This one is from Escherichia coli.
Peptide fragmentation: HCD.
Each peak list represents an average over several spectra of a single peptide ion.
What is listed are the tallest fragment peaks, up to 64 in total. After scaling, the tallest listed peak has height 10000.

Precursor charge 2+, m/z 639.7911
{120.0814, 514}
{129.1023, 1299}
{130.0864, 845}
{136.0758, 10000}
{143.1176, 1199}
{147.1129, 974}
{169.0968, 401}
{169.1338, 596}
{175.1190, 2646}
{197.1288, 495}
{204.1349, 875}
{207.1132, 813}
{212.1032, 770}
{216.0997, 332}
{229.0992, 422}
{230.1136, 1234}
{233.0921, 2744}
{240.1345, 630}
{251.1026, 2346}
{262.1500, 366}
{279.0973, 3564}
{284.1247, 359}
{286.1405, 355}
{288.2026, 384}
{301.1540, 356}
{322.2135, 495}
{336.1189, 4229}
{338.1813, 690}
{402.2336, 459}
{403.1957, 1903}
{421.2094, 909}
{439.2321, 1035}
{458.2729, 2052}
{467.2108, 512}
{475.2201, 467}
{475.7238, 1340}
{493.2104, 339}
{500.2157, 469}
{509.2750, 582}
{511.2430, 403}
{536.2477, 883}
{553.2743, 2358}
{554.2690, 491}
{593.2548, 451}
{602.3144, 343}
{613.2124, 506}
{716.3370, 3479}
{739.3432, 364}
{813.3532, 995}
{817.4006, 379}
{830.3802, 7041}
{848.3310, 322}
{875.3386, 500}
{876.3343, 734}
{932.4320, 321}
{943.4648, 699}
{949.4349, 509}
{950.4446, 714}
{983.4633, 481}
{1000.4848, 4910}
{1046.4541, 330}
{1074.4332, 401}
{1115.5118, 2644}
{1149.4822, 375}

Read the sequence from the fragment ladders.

In neutral form, the 2+ precursor at m/z 639.7911 has a mass of 1277.568 Da.

y series from the C-terminal end, starting value H2O + H+ (19.018):
y1 175.1190: +156.1012 = R
y2 338.1813: +163.0623 = Y
y3 439.2321: +101.0508 = T
y4 553.2743: +114.0422 = N
y5 716.3370: +163.0627 = Y
y6 830.3802: +114.0432 = N
y7 943.4648: +113.0846 = L/I
y8 1000.4848: +57.0200 = G
y9 1115.5118: +115.0270 = D
From the last y ion to the whole peptide (MH+): 163.06 = Y

b series from the N-terminal end, starting value H+ (1.007):
b2 279.0973: +278.0900 = a gap that fits D + Y, or F + M, or M + M(+15.99) (order open)
b3 336.1189: +57.0216 = G

It matches YDGLNYNTYR, which is 1277.568 Da by calculation. The steps do not tell L from I, so the letters chosen there are not shown by the ladders.

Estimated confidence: 99%
Ions assigned: {"immonium Y": 136.08, "y6": 830.38, "y8": 1000.48, "b3": 336.12, "b2": 279.10, "y5": 716.34, "y1": 175.12, "y9": 1115.51, "y4": 553.27, "a2": 251.10, "y3": 439.23, "y6-NH3": 813.35, "y4-NH3": 536.25, "y7": 943.46, "y2": 338.18, "y4+i": 554.27, "y8-NH3": 983.46, "internal-DGL": 286.14, "internal-NYNT": 493.21, "internal-NT": 216.10}